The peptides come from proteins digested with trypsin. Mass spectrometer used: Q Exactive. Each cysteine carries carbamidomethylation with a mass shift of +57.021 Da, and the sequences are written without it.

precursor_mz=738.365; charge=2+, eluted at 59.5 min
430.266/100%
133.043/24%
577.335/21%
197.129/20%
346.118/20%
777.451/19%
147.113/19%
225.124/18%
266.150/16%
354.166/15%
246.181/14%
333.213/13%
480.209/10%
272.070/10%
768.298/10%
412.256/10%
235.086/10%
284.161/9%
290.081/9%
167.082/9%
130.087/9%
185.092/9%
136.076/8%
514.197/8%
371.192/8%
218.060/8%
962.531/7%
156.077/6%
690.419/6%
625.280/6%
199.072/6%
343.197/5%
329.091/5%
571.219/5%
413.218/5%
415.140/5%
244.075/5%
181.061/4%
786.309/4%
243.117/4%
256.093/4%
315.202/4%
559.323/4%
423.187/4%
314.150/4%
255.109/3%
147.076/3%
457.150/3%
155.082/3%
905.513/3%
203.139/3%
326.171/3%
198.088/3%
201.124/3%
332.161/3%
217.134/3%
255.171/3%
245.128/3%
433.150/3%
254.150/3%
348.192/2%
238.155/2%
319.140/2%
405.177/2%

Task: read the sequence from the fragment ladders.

Converting the precursor at m/z 738.365 (2+) to neutral mass gives 1474.715 Da.

y ladder (C-terminus first), start = water + proton (19.018):
y1 147.113: +128.095 = K
y2 246.181: +99.068 = V
y3 333.213: +87.032 = S
y4 430.266: +97.053 = P
y5 577.335: +147.069 = F
y6 690.419: +113.084 = L/I
y7 777.451: +87.032 = S
y8 905.513: +128.062 = Q
y9 962.531: +57.018 = G
Step from the last y ion to MH+: 513.19 = a gap, left open

The b series goes from the N-terminus, and its starting value is a proton (1.007):
b(n) 225.124: +224.117 = a gap, left open
b(n) 354.166: +129.042 = E
b(n) 514.197: +160.031 = C(+57.02)
b(n) 571.219: +57.022 = G
b(n) 786.309: +215.090 = tentatively N + T, or Q + S, order unknown

The steps fix <gap 224.117>ECGQSLFPSVK, where a mass stands for residues that they leave open. Mass does not tell L from I, so L stands for either.

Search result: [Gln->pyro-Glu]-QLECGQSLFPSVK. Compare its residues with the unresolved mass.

The gap of 224.117 is [Gln->pyro-Glu]-QL, calculated 224.116.
Peptide mass: 1474.713 Da (calculated).

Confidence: secure
Annotation: y1-NH3+ 130.087, imm C(cam) 133.043, y1+ 147.113, internal-PS-H2O 167.082, internal-PS 185.092, a2+ 197.129, internal-SL 201.124, internal-FP-CO 217.134, internal-CG 218.060, b2+ 225.124, internal-FP 245.128, y2+ 246.181, internal-PSV-H2O 266.150, internal-EC-H2O 272.070, internal-PSV 284.161, internal-EC 290.081, internal-FPS-H2O 314.150, y3-H2O+ 315.202, a3+ 326.171, internal-FPS 332.161, y3+ 333.213, internal-CGQ 346.118, internal-SLF 348.192, b3+ 354.166, y4-H2O+ 412.256, y4+ 430.266, internal-CGQS 433.150, b4+ 514.197, y5-H2O+ 559.323, b5+ 571.219, y5+ 577.335, y6+ 690.419, b7-H2O+ 768.298, y7+ 777.451, b7+ 786.309, y8+ 905.513, y9+ 962.531